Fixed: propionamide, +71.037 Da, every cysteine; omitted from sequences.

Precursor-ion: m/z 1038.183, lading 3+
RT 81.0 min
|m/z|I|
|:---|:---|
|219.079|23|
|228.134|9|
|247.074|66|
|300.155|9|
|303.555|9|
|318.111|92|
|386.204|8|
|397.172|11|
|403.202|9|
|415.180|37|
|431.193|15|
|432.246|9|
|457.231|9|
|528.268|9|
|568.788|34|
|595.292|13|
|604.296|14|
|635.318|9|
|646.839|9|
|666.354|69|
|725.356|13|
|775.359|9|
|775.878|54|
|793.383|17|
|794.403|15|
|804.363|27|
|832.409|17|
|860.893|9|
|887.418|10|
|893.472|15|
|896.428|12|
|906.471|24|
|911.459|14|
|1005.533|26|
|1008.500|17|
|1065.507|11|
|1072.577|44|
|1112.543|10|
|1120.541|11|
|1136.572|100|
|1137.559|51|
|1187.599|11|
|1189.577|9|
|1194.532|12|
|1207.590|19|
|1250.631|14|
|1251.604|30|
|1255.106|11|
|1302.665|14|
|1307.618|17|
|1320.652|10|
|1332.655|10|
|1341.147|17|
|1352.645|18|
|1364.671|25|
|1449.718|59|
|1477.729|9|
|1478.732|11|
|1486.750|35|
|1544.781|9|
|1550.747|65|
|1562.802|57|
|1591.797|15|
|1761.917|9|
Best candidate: LAQDDLHIVDSLELPTTDPQYLM(+15.99)ELAR, probability 90%
Modifications: oxidation on M23 | Molecular formula: C136H218N34O47S | Calculated mass: 3111.5434 Da | Explained intensity: 53% | Bonds covered: 12 of 26 | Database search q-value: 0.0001 | Protein: Large ribosomal subunit protein uL4m (MRPL4, Q32PI6) | Measured neutral mass: 3111.527 Da
Ion assignments: 635.32 y5, 911.46 y7, 1136.57 y9, 568.79 y9(2+), 1251.60 y10, 1352.65 y11, 1550.75 y13, 775.88 y13(2+), 832.41 y14(2+), 793.38 b7, 906.47 b8, 1005.53 b9, 1120.54 b10, 1207.59 b11, 604.30 b11(2+), 1449.72 b13, 725.36 b13(2+), 1562.80 b14, 1072.58 y9-CH4SO, 1187.60 y10-CH4SO, 1486.75 y13-CH4SO, 775.36 b7-H2O, 1189.58 b11-H2O, 595.29 b11-H2O(2+), 1302.67 b12-H2O, 1544.78 b14-H2O, 300.16 int(PTT), 415.18 int(PTTD)

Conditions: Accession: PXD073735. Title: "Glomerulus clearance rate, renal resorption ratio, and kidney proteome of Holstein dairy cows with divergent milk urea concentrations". Species of origin: Bos taurus. Sample conditions: strain: German Holstein; material: kidney cortex and medulla; medium: total mixed ration, 15% crude protein. Peptides were produced with trypsin as the protease. Acquisition was done on Q Exactive HF.